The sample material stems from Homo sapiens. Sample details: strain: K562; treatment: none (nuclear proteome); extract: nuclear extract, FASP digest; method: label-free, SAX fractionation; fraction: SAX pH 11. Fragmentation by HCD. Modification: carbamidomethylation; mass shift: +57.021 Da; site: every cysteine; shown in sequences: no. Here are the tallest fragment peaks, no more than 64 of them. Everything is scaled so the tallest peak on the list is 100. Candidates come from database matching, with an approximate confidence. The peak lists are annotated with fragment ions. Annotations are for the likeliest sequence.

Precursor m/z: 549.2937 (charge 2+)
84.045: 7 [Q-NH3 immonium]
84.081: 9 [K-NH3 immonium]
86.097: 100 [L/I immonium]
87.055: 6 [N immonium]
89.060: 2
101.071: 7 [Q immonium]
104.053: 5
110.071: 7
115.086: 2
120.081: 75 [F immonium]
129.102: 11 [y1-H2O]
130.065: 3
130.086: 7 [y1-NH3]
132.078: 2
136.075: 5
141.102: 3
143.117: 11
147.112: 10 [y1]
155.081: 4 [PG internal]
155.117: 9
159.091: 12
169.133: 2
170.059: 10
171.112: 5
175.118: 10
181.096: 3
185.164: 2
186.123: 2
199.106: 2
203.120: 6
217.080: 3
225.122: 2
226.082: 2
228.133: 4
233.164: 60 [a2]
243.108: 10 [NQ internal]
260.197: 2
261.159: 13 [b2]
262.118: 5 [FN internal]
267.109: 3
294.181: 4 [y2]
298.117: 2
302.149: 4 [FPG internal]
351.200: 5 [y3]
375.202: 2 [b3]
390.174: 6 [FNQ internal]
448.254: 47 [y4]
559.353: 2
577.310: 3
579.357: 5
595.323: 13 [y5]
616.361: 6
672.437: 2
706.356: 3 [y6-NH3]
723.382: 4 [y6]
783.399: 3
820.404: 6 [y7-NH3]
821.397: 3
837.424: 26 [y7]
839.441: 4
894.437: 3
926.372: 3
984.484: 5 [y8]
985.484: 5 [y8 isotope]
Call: LFNQFPGFK [very high]
Elemental formula: C55H76N12O12; Calculated monoisotopic mass: 1096.5706 Da; Share of listed intensity explained: 75%; Precursor neutral mass: 1096.573 Da